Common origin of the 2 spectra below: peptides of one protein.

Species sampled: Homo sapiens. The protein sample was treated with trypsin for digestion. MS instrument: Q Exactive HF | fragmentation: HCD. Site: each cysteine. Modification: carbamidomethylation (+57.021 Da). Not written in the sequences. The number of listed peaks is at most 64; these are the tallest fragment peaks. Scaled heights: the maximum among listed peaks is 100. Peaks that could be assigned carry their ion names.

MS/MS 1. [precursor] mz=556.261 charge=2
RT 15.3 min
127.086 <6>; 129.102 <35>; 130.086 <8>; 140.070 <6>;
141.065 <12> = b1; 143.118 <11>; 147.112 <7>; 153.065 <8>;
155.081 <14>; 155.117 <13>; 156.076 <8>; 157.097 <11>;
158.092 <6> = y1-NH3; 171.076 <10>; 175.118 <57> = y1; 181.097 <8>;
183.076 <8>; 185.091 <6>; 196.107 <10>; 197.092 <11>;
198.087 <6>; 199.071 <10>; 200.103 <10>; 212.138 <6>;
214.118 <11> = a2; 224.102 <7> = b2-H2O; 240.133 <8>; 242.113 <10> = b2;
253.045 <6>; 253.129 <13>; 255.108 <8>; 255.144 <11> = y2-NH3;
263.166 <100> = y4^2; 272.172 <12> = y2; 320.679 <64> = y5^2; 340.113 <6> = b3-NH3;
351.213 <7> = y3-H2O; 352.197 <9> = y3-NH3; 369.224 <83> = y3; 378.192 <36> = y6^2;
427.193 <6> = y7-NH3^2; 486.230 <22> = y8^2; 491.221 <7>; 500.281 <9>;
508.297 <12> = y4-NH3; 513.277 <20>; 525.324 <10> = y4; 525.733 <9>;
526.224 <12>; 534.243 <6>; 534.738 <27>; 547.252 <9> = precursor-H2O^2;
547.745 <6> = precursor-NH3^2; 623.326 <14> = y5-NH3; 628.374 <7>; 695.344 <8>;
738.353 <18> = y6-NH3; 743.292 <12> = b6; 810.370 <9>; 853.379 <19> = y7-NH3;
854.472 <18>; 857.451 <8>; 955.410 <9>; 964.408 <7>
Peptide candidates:
- [+26.0157]-NTDDDRPPR 85%

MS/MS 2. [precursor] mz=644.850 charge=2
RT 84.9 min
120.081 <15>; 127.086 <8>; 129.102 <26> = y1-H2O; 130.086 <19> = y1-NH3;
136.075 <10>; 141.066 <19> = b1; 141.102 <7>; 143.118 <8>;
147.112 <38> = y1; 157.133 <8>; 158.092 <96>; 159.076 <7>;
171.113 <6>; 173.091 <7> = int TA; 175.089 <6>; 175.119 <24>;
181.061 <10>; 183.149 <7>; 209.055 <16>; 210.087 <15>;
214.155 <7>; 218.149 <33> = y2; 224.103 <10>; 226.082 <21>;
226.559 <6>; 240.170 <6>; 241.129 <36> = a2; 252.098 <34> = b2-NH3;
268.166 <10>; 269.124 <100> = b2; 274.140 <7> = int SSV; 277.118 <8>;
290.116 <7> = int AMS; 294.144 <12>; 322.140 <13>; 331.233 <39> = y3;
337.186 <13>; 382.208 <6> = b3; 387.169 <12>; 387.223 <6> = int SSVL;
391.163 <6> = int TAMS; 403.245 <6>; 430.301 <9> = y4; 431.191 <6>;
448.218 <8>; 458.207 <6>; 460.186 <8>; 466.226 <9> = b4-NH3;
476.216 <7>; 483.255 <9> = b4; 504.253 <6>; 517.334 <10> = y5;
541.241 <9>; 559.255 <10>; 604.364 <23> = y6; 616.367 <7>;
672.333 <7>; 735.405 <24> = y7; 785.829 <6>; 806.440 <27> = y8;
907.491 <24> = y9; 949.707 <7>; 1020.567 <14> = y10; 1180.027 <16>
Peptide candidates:
- [+26.0157]-NQLTAMSSVLAK 85%

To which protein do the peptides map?
Eukaryotic translation initiation factor 3 subunit A (EIF3A, Q14152).

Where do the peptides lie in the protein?
NQLTAMSSVLAK (521-532), NTDDDRPPR (991-999).

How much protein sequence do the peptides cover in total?
The sequence coverage is 21 of 1382 residues, equal to 2%.